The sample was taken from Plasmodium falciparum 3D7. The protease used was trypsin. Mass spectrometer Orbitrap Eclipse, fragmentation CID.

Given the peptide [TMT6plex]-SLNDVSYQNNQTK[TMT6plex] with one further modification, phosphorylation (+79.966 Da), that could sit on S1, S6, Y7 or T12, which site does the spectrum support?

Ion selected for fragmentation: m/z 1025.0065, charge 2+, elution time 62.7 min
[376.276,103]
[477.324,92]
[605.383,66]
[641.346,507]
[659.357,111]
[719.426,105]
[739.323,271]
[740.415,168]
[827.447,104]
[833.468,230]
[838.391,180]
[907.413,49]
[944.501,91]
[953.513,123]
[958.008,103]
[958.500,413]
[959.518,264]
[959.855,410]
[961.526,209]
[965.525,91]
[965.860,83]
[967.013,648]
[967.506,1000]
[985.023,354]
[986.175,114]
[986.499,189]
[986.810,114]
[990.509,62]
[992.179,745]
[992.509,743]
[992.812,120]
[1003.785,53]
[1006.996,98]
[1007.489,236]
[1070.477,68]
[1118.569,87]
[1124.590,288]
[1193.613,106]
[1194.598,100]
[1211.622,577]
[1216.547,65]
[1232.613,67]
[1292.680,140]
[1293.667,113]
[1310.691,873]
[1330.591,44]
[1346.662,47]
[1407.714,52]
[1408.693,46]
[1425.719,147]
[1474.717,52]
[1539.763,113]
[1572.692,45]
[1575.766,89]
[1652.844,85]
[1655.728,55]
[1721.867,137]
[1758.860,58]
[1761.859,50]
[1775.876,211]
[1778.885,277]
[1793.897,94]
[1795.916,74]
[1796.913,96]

Ion evidence (b4 at 739.323, y8 at 1211.622 and y9 at 1310.691) fits S1, not S6. S1, not Y7, is consistent with y7 at 1124.590, y8 at 1211.622 and y9 at 1310.691. Fits S1, not T12: y7 at 1124.590, y8 at 1211.622 and y9 at 1310.691. It sits on S1: [TMT6plex]-S[Phospho]LNDVSYQNNQTK[TMT6plex].

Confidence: 99%
Annotated peaks:
376.276 → y1
477.324 → y2
605.383 → y3
719.426 → y4
833.468 → y5
961.526 → y6
1124.590 → y7
1211.622 → y8
1310.691 → y9
1425.719 → y10
1539.763 → y11
1652.844 → y12
739.323 → b4
838.391 → b5
1216.547 → b8
1330.591 → b9
1572.692 → b11
944.501 → y6-NH3
1193.613 → y8-H2O
1194.598 → y8-NH3
1292.680 → y9-H2O
1293.667 → y9-NH3
1407.714 → y10-H2O
1408.693 → y10-NH3
641.346 → b4-H3PO4
740.415 → b5-H3PO4
827.447 → b6-H3PO4
907.413 → b6-H2O
990.509 → b7-H3PO4
1070.477 → b7-H2O
1118.569 → b8-H3PO4
1232.613 → b9-H3PO4
1346.662 → b10-H3PO4
1474.717 → b11-H3PO4
1575.766 → b12-H3PO4
1655.728 → b12-H2O